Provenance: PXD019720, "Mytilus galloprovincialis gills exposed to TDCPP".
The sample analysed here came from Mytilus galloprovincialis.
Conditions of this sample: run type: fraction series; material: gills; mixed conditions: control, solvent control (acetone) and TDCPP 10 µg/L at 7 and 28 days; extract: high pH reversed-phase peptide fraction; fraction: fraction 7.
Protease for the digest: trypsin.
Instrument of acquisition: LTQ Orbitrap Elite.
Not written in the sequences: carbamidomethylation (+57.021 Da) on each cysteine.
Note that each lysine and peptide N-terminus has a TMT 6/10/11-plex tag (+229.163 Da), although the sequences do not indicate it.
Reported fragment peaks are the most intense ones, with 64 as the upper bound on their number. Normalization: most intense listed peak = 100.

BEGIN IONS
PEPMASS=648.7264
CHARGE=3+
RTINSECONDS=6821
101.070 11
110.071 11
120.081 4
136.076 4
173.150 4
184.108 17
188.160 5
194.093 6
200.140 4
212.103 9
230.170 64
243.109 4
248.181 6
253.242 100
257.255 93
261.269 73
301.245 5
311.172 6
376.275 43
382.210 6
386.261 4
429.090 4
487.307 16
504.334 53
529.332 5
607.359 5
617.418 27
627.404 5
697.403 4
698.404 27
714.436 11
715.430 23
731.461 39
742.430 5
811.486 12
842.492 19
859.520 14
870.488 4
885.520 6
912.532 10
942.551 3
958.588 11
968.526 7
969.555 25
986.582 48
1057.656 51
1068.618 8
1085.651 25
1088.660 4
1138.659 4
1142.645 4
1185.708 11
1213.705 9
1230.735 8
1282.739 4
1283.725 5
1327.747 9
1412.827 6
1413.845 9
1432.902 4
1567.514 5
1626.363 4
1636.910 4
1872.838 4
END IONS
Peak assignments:
* 101.070 = Q immonium
* 230.170 = cleaved tag
* 243.109 = int(QN)
* 376.275 = y1
* 487.307 = y2-NH3
* 504.334 = y2
* 607.359 = b9++
* 617.418 = y3
* 698.404 = b4-NH3
* 714.436 = y4-NH3
* 715.430 = b4
* 731.461 = y4
* 811.486 = b5-NH3
* 842.492 = y5-NH3
* 859.520 = y5
* 912.532 = b6-NH3
* 958.588 = y6
* 969.555 = b7-NH3
* 986.582 = b7
* 1057.656 = a8
* 1068.618 = b8-NH3
* 1085.651 = b8
* 1185.708 = a9
* 1213.705 = b9
* 1327.747 = b10
Peptide call: TRLDLTGVQNLQK
Confidence: 0.98
Other contenders: none
PTMs: only the fixed ones; Calculated monoisotopic mass: 1943.1570 Da; Share of listed intensity explained: 55%; Cleavages seen: 7 of 12; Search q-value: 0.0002; Protein match: Spectrin alpha (MGAL_10B045158, A0A8B6D810); Measured neutral mass: 1943.157 Da; Residues the ladder does not order: T1-D4, L5-G7